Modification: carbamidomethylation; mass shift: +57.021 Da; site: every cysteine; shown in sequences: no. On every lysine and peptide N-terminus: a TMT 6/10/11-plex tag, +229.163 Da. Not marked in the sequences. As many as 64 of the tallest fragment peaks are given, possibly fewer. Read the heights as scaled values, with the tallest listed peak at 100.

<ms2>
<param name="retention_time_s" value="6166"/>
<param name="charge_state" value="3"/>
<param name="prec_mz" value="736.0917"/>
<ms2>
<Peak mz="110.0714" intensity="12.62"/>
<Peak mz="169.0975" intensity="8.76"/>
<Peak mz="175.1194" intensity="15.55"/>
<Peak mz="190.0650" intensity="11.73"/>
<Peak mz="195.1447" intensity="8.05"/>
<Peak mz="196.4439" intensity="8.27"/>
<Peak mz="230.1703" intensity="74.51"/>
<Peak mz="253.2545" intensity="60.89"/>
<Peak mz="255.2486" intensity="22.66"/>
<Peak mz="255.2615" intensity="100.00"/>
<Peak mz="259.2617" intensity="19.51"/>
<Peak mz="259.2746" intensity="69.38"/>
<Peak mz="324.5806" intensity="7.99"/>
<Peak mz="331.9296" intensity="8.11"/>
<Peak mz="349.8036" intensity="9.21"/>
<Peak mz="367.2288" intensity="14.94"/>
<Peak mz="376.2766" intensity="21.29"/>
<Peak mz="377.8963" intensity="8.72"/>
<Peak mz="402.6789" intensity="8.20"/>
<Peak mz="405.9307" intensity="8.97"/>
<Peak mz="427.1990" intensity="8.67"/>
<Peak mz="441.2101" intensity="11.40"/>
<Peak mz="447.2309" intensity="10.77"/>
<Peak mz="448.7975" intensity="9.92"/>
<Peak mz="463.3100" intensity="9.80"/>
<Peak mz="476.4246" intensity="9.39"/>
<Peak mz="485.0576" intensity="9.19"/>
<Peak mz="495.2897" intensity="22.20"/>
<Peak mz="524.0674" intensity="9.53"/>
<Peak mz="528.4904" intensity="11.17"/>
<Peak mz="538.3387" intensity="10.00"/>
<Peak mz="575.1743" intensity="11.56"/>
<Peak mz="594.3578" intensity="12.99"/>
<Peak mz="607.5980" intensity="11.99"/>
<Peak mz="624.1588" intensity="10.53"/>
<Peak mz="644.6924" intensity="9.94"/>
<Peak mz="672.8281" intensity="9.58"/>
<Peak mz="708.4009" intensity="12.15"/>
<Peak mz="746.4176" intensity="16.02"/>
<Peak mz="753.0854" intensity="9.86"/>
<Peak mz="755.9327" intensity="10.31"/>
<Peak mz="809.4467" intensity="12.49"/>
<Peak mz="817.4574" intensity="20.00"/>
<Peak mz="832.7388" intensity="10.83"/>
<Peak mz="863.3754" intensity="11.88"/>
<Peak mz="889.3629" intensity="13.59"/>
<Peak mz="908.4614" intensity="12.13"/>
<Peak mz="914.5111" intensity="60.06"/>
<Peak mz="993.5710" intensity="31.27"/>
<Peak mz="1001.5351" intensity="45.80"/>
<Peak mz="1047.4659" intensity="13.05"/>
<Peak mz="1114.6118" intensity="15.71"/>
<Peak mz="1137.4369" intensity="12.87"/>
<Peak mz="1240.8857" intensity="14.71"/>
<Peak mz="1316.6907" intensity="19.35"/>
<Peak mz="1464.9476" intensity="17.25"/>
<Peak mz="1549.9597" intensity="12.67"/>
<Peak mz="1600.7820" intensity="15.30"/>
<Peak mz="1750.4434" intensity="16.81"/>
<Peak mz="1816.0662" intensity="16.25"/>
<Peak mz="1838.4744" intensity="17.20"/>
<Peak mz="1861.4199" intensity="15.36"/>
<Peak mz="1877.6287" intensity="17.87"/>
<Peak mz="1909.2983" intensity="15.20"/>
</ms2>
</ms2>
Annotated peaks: y(1) +R at 175.12, y(7) at 746.42, y(8) +A at 817.46, y(9) +P at 914.51, y(10) +S at 1001.54, y(11) +I at 1114.61, b(1) +H at 367.23, b(2) +Q at 495.29, b(3) +V at 594.36, b(4) +N at 708.40, b(5) +T at 809.45, b(7) +LA at 993.57, imm. H at 110.07, tag ion at 230.17
Best hit: HQVNTLAVISPAGQVSSIR
Reliability: 99%
PTMs: only the fixed ones | Calculated mass: 2205.2433 Da | Mass error: +4.5 ppm | Share of listed intensity explained: 31% | Backbone bonds with an ion: 12 of 18 | Precursor neutral mass: 2205.253 Da

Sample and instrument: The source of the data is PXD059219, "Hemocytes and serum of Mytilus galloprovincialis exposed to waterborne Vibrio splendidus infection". The sample comes from Mytilus galloprovincialis. Digest: trypsin. Recorded on LTQ Orbitrap Elite.